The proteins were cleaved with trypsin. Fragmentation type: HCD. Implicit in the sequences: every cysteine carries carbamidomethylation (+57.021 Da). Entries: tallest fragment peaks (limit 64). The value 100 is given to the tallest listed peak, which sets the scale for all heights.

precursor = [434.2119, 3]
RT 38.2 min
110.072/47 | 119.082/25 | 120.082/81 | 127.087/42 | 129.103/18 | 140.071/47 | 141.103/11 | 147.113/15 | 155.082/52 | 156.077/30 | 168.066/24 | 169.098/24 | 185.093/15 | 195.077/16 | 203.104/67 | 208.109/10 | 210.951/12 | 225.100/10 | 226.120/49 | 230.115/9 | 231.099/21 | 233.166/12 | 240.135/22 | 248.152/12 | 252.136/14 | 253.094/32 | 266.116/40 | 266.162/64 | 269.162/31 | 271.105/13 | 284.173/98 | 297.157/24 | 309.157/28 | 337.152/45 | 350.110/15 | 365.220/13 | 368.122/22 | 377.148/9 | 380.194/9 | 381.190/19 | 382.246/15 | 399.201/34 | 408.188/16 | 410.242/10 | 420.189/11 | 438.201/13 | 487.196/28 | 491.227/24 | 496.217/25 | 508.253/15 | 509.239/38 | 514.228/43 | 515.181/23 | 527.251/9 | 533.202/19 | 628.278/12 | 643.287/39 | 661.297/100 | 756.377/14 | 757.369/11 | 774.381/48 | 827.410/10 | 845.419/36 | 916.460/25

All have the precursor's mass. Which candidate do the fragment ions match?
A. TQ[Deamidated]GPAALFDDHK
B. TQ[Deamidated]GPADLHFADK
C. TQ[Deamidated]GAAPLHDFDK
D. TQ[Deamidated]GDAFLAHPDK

It's A: TQ[Deamidated]GPAALFDDHK.

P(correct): 99%
Fragment annotation: 110.072 = Imm-H; 120.082 = Imm-F; 127.087 = int(GP-CO); 129.103 = y1-H2O; 141.103 = int(PA-CO); 147.113 = y1; 155.082 = int(GP); 169.098 = int(PA); 203.104 = a2; 225.100 = int(DH-CO); 226.120 = int(GPA); 231.099 = b2; 240.135 = int(PAA); 253.094 = int(DH); 266.162 = y2-H2O; 284.173 = y2; 297.157 = int(GPAA); 368.122 = int(DDH); 381.190 = y3-H2O; 399.201 = y3; 438.201 = b5-H2O; 496.217 = y4-H2O; 509.239 = b6-H2O; 514.228 = y4; 527.251 = b6; 643.287 = y5-H2O; 661.297 = y5; 756.377 = y6-H2O; 774.381 = y6; 827.410 = y7-H2O; 845.419 = y7; 916.460 = y8